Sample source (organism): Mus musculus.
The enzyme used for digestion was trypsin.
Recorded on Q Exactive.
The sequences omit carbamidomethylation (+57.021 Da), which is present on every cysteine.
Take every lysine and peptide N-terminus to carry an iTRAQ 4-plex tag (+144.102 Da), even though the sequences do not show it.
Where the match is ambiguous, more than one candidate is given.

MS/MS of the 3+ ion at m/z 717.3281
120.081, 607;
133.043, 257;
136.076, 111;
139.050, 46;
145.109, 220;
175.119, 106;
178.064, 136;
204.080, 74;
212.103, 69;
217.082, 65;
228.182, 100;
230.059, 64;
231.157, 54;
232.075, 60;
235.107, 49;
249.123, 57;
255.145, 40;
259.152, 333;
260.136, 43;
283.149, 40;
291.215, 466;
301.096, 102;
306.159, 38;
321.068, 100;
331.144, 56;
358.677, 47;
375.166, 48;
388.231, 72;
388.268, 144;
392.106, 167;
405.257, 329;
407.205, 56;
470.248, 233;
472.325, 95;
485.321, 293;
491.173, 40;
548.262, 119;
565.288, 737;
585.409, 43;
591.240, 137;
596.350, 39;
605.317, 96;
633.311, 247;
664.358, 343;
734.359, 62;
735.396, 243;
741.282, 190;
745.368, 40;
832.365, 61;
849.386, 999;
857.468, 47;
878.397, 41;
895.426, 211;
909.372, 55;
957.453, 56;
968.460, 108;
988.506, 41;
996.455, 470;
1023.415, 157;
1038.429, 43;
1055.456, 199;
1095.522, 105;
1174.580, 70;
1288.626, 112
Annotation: 120.081 [immonium F]; 133.043 [immonium C(cam)]; 136.076 [immonium Y]; 145.109 [intact tag]; 204.080 [int(CA-CO)]; 212.103 [int(PN)]; 217.082 [int(TD)]; 231.157 [a1]; 232.075 [int(CA)]; 259.152 [b1]; 283.149 [y3^2]; 291.215 [y1]; 321.068 [int(CC)]; 331.144 [int(CAV)]; 375.166 [int(PNY)]; 388.231 [y2-NH3]; 392.106 [int(CCA)]; 405.257 [y2]; 470.248 [b3]; 491.173 [int(VCCA)]; 548.262 [y3-NH3]; 565.288 [y3]; 591.240 [int(PNYTD)]; 605.317 [a4]; 633.311 [b4]; 664.358 [y4]; 734.359 [b5]; 735.396 [y5]; 832.365 [b6-NH3]; 849.386 [b6]; 878.397 [y6-NH3]; 895.426 [y6]; 968.460 [a7]; 996.455 [b7]; 1038.429 [y7-NH3]; 1055.456 [y7]; 1095.522 [b8]
Possible identities:
#1 NPNYTDFVCCAVCNK (0.99)
PTMs: only the fixed ones
Matched intensity: 77%
Backbone bonds with an ion: 13 of 14
Order not fixed by the main ion series: P2-N3